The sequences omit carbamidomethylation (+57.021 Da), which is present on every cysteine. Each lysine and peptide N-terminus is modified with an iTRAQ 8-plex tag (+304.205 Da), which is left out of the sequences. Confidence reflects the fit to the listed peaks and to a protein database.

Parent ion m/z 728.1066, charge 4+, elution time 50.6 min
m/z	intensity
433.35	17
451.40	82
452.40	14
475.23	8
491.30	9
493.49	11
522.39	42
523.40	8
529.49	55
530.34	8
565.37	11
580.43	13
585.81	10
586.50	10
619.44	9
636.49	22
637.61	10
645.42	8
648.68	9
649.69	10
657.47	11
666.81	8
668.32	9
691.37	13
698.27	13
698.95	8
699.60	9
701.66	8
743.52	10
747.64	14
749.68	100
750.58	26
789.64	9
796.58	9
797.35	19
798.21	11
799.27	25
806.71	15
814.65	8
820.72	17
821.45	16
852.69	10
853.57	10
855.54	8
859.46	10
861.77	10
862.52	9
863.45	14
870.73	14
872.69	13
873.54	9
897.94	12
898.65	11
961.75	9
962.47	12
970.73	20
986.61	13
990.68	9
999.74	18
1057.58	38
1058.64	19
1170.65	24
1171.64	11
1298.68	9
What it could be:
#1 QFYDQALQQAVM[Oxidation]DDDANNAK | 99%
Mods: oxidation on M12
Molecular formula: C110[13C]14H193N33[15N]2O43S
Calculated mass: 2908.4123 Da
Intensity explained: 58%
Bonds covered: 14 of 19
Measured neutral mass: 2908.397 Da
Order not fixed by the main ion series: D4-Q5, Q9-A10, A16-N17
Fragment assignments:
433.35	17	b1
451.40	82	y1
452.40	14	y1 13C
475.23	8	n/a
491.30	9	n/a
493.49	11	n/a
522.39	42	y2
523.40	8	y2 13C
529.49	55	b6²⁺
530.34	8	n/a
565.37	11	n/a
580.43	13	b2
585.81	10	n/a
586.50	10	n/a
619.44	9	y3-NH3
636.49	22	y3
637.61	10	y3 13C
645.42	8	n/a
648.68	9	n/a
649.69	10	n/a
657.47	11	y9²⁺
666.81	8	n/a
668.32	9	n/a
691.37	13	n/a
698.27	13	n/a
698.95	8	n/a
699.60	9	n/a
701.66	8	n/a
743.52	10	b3
747.64	14	n/a
749.68	100	b10²⁺
750.58	26	n/a
789.64	9	n/a
796.58	9	n/a
797.35	19	n/a
798.21	11	n/a
799.27	25	b11²⁺
806.71	15	y12²⁺
814.65	8	n/a
820.72	17	n/a
821.45	16	y5
852.69	10	n/a
853.57	10	n/a
855.54	8	n/a
859.46	10	n/a
861.77	10	n/a
862.52	9	n/a
863.45	14	n/a
870.73	14	y13²⁺
872.69	13	b12²⁺
873.54	9	n/a
897.94	12	n/a
898.65	11	n/a
961.75	9	n/a
962.47	12	y15²⁺
970.73	20	n/a
986.61	13	b5
990.68	9	n/a
999.74	18	n/a
1057.58	38	b6
1058.64	19	b6 13C
1170.65	24	b7
1171.64	11	b7 13C
1298.68	9	b8

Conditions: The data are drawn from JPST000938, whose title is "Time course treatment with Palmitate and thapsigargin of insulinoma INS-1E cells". Organism of origin: Rattus rattus. Recorded for this sample: material: INS-1E insulinoma cells; strain: INS-1E. Proteolysis: trypsin. MS instrument: LTQ Orbitrap Velos | fragmentation: CID. Fragment m/z values are accurate only to about 0.5.